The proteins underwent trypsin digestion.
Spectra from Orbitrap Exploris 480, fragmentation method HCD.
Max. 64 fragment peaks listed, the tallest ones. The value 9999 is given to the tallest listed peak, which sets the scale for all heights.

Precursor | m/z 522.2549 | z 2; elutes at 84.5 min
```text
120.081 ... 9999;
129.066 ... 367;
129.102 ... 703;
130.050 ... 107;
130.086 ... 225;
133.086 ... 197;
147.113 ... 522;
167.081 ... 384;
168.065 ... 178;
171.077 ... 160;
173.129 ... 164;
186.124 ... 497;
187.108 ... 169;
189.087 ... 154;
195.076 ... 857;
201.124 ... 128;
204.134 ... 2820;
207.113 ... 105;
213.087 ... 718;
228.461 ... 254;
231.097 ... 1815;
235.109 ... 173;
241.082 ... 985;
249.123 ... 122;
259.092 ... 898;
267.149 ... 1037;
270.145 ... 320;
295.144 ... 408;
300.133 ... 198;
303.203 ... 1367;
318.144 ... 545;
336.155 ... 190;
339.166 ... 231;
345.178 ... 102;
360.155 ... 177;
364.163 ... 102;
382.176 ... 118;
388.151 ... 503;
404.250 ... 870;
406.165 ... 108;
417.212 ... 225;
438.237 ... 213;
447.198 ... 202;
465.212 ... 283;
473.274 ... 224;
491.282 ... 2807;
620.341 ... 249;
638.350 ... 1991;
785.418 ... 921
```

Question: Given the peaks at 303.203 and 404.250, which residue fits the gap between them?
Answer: Gap of 101.047 observed, consistent with residue mass 101.048 for threonine (T).

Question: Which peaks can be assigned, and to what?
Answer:
147.11,y(1) +K
204.13,y(2) +G
303.20,y(3) +V
404.25,y(4) +T
491.28,y(5) +S
638.35,y(6) +F
785.42,y(7) +F
259.09,b(2) +EE
406.17,b(3) +F
129.10,y(1)-H2O
130.09,y(1)-NH3
186.12,y(2)-H2O
187.11,y(2)-NH3
473.27,y(5)-H2O
620.34,y(6)-H2O
241.08,b(2)-H2O
388.15,b(3)-H2O
231.10,a(2)
171.08,ST-H2O internal
173.13,TV-CO internal
189.09,ST internal
201.12,TV internal
207.11,FS-CO internal
235.11,FS internal
267.15,FF-CO internal
295.14,FF internal
318.14,FST-H2O internal
336.16,FST internal
345.18,STVG internal
364.16,FFS-H2O internal
382.18,FFS internal
120.08,Imm-F

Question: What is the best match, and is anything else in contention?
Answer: EEFFSTVGK
Confidence: 0.99

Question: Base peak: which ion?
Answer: Ion Imm-F is the peak at m/z 120.081: the immonium ion of phenylalanine.

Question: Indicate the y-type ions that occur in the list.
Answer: y1, y2, y3, y4, y5, y6 and y7.

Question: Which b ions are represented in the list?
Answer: b2 and b3.